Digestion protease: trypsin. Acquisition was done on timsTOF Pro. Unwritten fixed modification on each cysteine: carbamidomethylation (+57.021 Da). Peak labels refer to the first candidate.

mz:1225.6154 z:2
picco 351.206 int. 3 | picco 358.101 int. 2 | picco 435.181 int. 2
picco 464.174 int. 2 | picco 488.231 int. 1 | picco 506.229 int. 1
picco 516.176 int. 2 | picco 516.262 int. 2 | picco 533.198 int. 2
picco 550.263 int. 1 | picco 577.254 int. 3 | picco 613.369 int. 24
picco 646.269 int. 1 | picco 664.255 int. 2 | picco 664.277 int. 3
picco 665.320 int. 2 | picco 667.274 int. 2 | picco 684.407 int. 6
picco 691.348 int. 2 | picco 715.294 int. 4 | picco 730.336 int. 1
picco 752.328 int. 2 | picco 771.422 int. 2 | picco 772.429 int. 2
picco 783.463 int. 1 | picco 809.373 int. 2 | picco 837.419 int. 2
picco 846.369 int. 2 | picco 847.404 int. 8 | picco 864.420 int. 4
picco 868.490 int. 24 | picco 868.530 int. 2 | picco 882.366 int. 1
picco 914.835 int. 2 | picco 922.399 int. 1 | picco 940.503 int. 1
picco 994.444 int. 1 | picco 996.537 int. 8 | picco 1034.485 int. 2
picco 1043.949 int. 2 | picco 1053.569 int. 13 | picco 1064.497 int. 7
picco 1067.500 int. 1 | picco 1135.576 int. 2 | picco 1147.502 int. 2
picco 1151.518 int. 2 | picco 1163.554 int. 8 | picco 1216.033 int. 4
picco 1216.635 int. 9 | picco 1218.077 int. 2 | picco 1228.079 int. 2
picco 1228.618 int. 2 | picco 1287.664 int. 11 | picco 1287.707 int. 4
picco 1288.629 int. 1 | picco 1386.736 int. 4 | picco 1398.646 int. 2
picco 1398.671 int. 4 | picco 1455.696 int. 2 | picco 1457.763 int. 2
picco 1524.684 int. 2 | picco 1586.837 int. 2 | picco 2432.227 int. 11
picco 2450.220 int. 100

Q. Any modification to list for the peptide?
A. None to report.

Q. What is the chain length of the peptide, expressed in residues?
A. It has 24 residues.

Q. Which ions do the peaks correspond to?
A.
- prec, 2450.220
- y8, 868.490
- y5, 613.369
- y11, 1053.569
- y13, 1287.664
- y12, 1216.635
- y10, 996.537
- b11, 1163.554
- b10, 1064.497
- y6, 684.407
- y14, 1386.736
- b8, 864.420
- b5, 577.254
- b4, 464.174
- y7, 771.422
- y16, 1586.837
- y15, 1457.763

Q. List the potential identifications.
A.
1. ANYDLSSIEAVAYGGAPSAPELVR 99%

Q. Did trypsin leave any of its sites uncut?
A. No site was missed.

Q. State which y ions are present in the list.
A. y5, y6, y7, y8, y10, y11, y12, y13, y14, y15 and y16.

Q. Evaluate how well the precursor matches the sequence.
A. By calculation the m/z is 1225.6135, which means an error of +1.5 ppm.